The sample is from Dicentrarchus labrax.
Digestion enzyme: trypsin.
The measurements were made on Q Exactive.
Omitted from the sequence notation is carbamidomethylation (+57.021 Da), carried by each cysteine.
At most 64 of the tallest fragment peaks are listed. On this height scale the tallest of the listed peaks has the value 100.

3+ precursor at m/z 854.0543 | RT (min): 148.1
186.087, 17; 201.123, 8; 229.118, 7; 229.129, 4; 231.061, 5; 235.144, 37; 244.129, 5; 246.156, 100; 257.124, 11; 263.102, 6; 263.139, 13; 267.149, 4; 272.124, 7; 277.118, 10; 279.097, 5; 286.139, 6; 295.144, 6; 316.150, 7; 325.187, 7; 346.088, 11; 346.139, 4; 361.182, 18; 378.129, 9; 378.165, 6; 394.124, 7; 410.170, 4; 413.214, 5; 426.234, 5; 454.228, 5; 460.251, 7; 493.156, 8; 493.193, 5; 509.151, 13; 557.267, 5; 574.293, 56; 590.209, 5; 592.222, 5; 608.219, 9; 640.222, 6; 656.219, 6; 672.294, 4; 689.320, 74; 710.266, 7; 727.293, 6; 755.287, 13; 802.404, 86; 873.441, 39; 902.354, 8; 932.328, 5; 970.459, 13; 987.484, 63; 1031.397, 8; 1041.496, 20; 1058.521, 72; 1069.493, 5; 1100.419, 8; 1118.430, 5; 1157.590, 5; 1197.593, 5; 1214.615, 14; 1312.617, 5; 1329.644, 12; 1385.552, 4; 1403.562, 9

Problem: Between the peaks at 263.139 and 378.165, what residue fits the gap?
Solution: With a residue mass of 115.027, aspartate (D) matches the gap of 115.026.

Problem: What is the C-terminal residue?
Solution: Residue: arginine (R).

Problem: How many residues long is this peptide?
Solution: Length: 23 residues.

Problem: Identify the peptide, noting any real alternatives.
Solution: VYDDDFFESLDGVANALDNVDAR (confidence 0.99)

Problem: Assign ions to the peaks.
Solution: 246.156 y2; 361.182 y3; 460.251 y4; 574.293 y5; 689.320 y6; 802.404 y7; 873.441 y8; 987.484 y9; 1058.521 y10; 1157.590 y11; 1214.615 y12; 1329.644 y13; 263.139 b2; 378.165 b3; 493.193 b4; 608.219 b5; 755.287 b6; 902.354 b7; 1031.397 b8; 1118.430 b9; 1403.562 b12; 229.129 y2-17; 557.267 y5-17; 672.294 y6-17; 970.459 y9-17; 1041.496 y10-17; 1197.593 y12-17; 1312.617 y13-17; 590.209 b5-18; 1100.419 b9-18; 1385.552 b12-18; 235.144 a2; 727.293 a6; 186.087 internal AN; 201.123 internal SL; 229.118 internal LD; 231.061 internal DD; 257.124 internal ANA; 263.102 internal DF; 267.149 internal FF-28; 272.124 internal DGV; 277.118 internal FE; 279.097 internal YD; 286.139 internal LDG; 295.144 internal FF; 316.150 internal SLD; 346.088 internal DDD; 378.129 internal DDF; 394.124 internal YDD; 410.170 internal DFF; 493.156 internal DDDF; 509.151 internal YDDD

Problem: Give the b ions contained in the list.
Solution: b2, b3, b4, b5, b6, b7, b8, b9 and b12.